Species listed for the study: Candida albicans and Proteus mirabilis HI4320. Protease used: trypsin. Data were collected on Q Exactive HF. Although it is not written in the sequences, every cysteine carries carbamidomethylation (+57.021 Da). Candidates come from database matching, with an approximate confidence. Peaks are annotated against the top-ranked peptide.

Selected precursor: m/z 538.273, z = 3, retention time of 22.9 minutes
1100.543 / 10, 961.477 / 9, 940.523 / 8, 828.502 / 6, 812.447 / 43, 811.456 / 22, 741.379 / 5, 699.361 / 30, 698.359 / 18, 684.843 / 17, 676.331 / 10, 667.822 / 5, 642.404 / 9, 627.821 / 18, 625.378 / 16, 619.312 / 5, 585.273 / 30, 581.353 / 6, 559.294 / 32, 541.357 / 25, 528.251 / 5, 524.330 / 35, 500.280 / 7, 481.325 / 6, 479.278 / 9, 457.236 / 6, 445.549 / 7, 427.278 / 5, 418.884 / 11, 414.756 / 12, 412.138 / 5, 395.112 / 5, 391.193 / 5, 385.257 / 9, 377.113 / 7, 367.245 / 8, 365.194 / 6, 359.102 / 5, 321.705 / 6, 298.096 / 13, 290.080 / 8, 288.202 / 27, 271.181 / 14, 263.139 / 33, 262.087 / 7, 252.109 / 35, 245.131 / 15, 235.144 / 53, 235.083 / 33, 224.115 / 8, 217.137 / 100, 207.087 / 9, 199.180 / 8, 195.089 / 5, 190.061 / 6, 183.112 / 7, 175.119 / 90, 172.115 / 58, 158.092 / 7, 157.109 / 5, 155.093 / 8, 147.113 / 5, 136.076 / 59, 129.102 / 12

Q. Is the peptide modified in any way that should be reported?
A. None.

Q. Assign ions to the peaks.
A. 175.119 -> y1+ +R; 541.357 -> y4+ +PLR; 271.181 -> y4++; 642.404 -> y5+ +T; 321.705 -> y5++; 828.502 -> y7+ +SV; 414.756 -> y7++; 479.278 -> y8++ +E; 559.294 -> y9++ +C; 627.821 -> y10++ +H; 418.884 -> y10+++; 684.843 -> y11++ +N; 741.379 -> y12++ +L; 245.131 -> b2+ +ML; 157.109 -> y1-H2O+; 158.092 -> y1-NH3+; 427.278 -> y3-NH3+; 524.330 -> y4-NH3+; 625.378 -> y5-NH3+; 940.523 -> y8-NH3+; 1100.543 -> y9-NH3+; 619.312 -> y10-NH3++; 676.331 -> y11-NH3++; 217.137 -> a2+; 224.115 -> NH-CO internal; 252.109 -> NH internal; 262.087 -> CE-CO internal; 290.080 -> CE internal; 298.096 -> HC internal; 359.102 -> CES-H2O internal; 365.194 -> LNH internal; 367.245 -> PLR internal; 377.113 -> CES internal; 412.138 -> NHC internal

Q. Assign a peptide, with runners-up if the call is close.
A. MLNHCESVTPLRR - 99%
Apparently also in the isolation window: YVIIGHSER, charge 2, m/z 537.29; its peaks: 263.139 -> b2+; 391.193 -> y3+; 528.251 -> y4+; 585.273 -> y5+; 698.359 -> y6+